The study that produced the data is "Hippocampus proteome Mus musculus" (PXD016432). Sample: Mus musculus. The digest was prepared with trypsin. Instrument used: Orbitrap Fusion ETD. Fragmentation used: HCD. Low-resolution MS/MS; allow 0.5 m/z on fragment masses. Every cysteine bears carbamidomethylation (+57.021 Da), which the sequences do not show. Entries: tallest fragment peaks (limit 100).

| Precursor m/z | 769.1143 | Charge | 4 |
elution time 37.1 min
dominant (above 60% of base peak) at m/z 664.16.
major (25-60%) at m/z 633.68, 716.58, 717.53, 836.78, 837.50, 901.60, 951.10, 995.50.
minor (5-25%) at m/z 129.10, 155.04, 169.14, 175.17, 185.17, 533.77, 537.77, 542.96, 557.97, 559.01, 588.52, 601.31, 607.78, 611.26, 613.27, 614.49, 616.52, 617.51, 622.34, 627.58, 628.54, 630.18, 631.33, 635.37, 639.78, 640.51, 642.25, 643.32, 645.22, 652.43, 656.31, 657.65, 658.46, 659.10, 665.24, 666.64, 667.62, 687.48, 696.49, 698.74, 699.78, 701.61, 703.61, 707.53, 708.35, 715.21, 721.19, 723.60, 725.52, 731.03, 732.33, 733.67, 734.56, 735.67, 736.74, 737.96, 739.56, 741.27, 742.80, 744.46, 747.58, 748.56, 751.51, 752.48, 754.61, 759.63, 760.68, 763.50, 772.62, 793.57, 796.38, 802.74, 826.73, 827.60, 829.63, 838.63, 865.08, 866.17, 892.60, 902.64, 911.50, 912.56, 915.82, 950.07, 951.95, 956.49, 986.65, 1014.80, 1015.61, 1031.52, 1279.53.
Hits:
1. KAEGATLSN(deam)ATGAVESTSQAGDRGSVSSYDR, low
2. KAEGATLSNATGAVESTSQ(deam)AGDRGSVSSYDR, very low
Identified fragments, assuming the first:
y1	175.17
y17^3+	601.31
a7	643.32
b15^2+	701.61
y6-H2O	708.35
b8-NH3	741.27
y15^2+	793.57
y16^2+	836.78
y17^2+	901.60
y18^2+	951.10
y19^2+	986.65